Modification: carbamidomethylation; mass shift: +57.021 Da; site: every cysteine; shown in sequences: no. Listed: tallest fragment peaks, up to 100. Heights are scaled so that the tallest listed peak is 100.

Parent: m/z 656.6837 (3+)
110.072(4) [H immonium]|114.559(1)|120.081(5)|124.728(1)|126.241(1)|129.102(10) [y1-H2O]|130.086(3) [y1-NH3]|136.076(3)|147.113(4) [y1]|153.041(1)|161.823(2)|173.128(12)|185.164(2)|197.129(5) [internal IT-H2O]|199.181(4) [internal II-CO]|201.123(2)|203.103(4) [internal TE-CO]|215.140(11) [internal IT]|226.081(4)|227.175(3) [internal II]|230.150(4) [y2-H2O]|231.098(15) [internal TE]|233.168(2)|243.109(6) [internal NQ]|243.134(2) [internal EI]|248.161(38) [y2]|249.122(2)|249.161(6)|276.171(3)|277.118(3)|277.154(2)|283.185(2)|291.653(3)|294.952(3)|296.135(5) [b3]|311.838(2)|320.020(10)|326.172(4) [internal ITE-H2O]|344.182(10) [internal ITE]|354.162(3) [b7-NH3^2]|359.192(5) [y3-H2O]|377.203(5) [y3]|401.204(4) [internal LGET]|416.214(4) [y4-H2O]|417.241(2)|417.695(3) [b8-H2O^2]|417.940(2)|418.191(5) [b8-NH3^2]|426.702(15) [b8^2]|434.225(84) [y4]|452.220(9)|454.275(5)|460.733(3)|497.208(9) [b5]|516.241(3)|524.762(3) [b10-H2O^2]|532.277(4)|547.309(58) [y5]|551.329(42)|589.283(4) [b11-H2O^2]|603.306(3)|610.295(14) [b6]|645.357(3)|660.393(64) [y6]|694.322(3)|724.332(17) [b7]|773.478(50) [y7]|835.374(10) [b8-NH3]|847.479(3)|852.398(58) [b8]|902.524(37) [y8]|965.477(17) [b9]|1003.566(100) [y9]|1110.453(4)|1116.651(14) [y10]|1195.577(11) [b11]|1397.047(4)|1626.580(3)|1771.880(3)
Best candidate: SAHSNINQITEIILGETK (99%)
Explained intensity: 81%
Source protein: Tribbles homolog 2 (TRIB2, Q92519)
Residues: 108-125
Order not fixed by the main ion series: S1-H3, S4-N5

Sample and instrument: Organism: Homo sapiens. Peptide fragmentation: HCD.